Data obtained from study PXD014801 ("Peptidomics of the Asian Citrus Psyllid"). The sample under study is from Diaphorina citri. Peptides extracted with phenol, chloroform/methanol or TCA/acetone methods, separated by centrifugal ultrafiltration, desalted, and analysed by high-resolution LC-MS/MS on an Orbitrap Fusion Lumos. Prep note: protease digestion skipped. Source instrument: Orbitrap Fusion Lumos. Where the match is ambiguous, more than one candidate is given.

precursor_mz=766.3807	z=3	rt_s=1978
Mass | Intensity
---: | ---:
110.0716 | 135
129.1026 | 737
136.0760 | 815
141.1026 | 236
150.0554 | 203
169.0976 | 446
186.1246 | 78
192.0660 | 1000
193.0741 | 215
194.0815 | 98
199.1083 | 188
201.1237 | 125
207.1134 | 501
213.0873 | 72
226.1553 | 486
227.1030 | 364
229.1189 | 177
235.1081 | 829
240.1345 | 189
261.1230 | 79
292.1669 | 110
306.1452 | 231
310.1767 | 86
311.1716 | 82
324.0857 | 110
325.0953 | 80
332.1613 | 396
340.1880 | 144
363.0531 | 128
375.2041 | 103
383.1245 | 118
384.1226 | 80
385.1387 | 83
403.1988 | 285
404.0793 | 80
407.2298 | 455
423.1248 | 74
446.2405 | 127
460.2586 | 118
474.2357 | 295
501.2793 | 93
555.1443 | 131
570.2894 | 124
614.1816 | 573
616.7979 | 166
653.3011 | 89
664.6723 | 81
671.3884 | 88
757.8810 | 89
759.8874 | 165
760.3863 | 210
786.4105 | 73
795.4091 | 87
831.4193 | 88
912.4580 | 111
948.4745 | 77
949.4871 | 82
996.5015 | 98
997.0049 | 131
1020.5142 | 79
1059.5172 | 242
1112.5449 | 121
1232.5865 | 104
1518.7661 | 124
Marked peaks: y2 = 310.1767, y3 = 407.2298, y4 = 570.2894, y9 = 1059.5172, y13 = 1518.7661, y13++ = 759.8874, y14++ = 795.4091, y16++ = 912.4580, y18++ = 996.5015, y18+++ = 664.6723, b2 = 235.1081, b3 = 306.1452, b4 = 403.1988, b5 = 474.2357, y2-H2O = 292.1669, a2 = 207.1134, a4 = 375.2041, a5 = 446.2405, parent-H2O+++ = 760.3863, internal AAP = 240.1345, internal AAPA = 311.1716, internal PAY = 332.1613, internal PAYK = 460.2586, immonium Y = 136.0760, y18++ iso1 = 997.0049
Sequence: YAAPAYAAPAYKPAYSAYPKY (99%)
PTMs: none
Formula: C113H153N23O29
Theoretical neutral mass: 2296.1205 Da
Explained intensity: 45%
Bonds covered: 10 of 20
Protein match: Cuticle protein 7-like (LOC103507855, A0A1S3CYX2)
Position in protein: 119-139
Protein's organism: Diaphorina citri
Order taken from the database: Y1-A2, Y6-A7, P9-K12, P13-A17, K20-Y21